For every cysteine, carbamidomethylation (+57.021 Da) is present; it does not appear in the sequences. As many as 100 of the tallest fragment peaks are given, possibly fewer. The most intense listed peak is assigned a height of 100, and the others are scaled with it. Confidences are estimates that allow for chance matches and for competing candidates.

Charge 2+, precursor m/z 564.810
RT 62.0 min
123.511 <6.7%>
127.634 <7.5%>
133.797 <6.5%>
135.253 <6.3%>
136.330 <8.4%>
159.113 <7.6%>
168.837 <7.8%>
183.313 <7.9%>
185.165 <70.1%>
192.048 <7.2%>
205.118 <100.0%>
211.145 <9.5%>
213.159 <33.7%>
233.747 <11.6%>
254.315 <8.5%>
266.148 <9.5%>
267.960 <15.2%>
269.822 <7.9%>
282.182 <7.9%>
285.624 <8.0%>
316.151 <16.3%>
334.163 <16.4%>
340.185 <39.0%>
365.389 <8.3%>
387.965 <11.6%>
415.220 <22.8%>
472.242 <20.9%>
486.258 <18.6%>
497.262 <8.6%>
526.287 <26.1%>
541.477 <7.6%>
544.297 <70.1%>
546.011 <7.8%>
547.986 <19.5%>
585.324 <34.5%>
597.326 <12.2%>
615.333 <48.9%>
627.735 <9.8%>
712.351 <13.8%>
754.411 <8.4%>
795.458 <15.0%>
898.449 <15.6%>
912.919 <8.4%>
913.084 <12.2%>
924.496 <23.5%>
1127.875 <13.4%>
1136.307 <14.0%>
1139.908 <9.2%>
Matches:
#1 VISDVAPLESV (confident, 99%)
Modified residues: none | Molecular formula: C50H85N11O18 | Monoisotopic mass: 1127.6074 Da | Bond coverage: 6 of 10 | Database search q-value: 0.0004 | Observed mass: 1127.605 Da | Stretches of unproven order: V1-I2, S3-D4, P7-L8, S10-V11
Peak identities: 205.118: y2, 334.163: y3, 544.297: y5, 615.333: y6, 213.159: b2, 415.220: b4, 585.324: b6, 795.458: b8, 924.496: b9, 316.151: y3-H2O, 526.287: y5-H2O, 597.326: y6-H2O, 898.449: y9-H2O, 282.182: b3-H2O, 185.165: a2, 211.145: int PL, 340.185: int PLE

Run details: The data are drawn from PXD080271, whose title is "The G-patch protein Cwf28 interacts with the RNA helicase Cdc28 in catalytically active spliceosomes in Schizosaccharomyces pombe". The origin of the sample is Schizosaccharomyces pombe. The study asks which proteins associate with the essential fission yeast G-patch protein Cwf28, to place it within the spliceosome. Native Cwf28-containing complexes were isolated by tandem affinity purification from a TAP-tagged strain and identified by LC-MS/MS. Two biological replicates were each measured in technical duplicate, with no control pulldown. Sample details: strain: h- cwf28-TAP::KanMX4; genotype: Cwf28 C-terminally TAP-tagged; material: tandem affinity purification eluate from cells; treatment: bait: Cwf28-TAP; medium: YE + 5S, 32 °C; extract: tandem affinity purification, tryptic digest. Proteolytic enzyme: trypsin. Tandem mass spectra were obtained on LTQ Orbitrap Elite by means of HCD fragmentation.